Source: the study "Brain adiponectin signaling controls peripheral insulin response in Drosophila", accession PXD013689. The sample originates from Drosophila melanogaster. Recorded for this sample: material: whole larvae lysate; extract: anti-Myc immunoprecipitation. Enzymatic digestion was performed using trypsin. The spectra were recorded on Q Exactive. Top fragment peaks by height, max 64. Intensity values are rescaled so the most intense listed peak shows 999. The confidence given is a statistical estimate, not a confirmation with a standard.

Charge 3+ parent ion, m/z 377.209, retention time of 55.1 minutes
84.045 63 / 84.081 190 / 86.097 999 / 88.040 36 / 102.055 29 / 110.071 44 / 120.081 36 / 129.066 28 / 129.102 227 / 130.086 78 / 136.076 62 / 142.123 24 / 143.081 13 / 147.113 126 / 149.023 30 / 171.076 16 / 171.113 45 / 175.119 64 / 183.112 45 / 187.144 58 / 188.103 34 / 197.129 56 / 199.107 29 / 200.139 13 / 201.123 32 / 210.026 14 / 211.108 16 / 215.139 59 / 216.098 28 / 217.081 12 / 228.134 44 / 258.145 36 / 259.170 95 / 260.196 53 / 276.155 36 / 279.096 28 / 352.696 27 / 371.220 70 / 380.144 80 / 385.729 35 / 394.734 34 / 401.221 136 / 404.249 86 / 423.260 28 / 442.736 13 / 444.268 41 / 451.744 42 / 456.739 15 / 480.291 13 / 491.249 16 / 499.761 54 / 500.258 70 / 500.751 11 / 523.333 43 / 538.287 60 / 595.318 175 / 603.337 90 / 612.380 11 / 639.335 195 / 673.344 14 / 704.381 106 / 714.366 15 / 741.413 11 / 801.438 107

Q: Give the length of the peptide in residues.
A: Peptide length = 10 residues.

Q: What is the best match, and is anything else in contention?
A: LNTPTGGWRK
Chance of being right: 0.99
Not ruled out: none

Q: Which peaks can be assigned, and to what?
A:
mz,ion
84.08,imm K-NH3
86.10,imm L/I
129.10,y1-H2O
130.09,y1-NH3
147.11,y1
171.11,internal-TP-CO
188.10,internal-NT-CO
199.11,internal-TP
200.14,a2
211.11,b2-NH3
216.10,internal-NT
228.13,b2
352.70,y6++
401.22,y7++
442.74,y8-H2O++
451.74,y8++
499.76,y9-H2O++
500.26,y9-NH3++
603.34,y5
704.38,y6
801.44,y7

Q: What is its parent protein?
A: Large ribosomal subunit protein uL30 (RpL7, P32100), residues 217 to 226.

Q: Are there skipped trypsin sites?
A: 1 altogether: after R9.

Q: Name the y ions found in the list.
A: y1, y5, y6, y7 and y8.

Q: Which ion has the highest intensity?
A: m/z 86.097 is assigned as imm L/I, that is, the immonium ion of leucine or isoleucine.